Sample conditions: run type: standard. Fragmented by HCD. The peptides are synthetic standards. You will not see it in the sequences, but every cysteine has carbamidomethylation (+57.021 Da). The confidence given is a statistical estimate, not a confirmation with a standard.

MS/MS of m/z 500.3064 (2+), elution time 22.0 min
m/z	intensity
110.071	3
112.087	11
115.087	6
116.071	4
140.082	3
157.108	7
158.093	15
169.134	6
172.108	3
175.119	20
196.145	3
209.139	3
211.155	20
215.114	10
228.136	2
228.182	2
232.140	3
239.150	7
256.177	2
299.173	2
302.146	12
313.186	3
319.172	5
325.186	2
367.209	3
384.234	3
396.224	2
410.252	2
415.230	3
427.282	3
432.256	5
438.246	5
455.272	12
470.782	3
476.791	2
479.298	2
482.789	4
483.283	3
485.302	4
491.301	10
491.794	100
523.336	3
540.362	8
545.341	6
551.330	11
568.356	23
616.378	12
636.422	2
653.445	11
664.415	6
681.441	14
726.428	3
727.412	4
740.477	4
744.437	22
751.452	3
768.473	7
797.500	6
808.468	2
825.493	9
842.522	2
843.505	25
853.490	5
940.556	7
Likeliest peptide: RVQALLSGR, high
Mods: none
Formula: C42H78N16O12
Share of listed intensity explained: 81%
Backbone bonds with an ion: 8 of 8
Peak identities: 112.087 = imm. R-NH3, 157.108 = y1-H2O, 158.093 = y1-NH3, 175.119 = y1, 215.114 = y2-NH3, 228.136 = VQ internal, 228.182 = a2, 232.140 = y2, 239.150 = b2-NH3, 256.177 = b2, 299.173 = VQA internal, 302.146 = y3-NH3, 313.186 = QAL internal, 319.172 = y3, 367.209 = b3-NH3, 384.234 = b3, 415.230 = y4-NH3, 432.256 = y4, 438.246 = b4-NH3, 455.272 = b4, 491.301 = precursor-H2O(2+), 491.794 = precursor-NH3(2+), 540.362 = a5, 545.341 = y5, 551.330 = b5-NH3, 568.356 = b5, 616.378 = y6, 653.445 = a6, 664.415 = b6-NH3, 681.441 = b6, 726.428 = y7-H2O, 727.412 = y7-NH3, 740.477 = a7, 744.437 = y7, 751.452 = b7-NH3, 768.473 = b7, 797.500 = a8, 808.468 = b8-NH3, 825.493 = b8, 843.505 = y8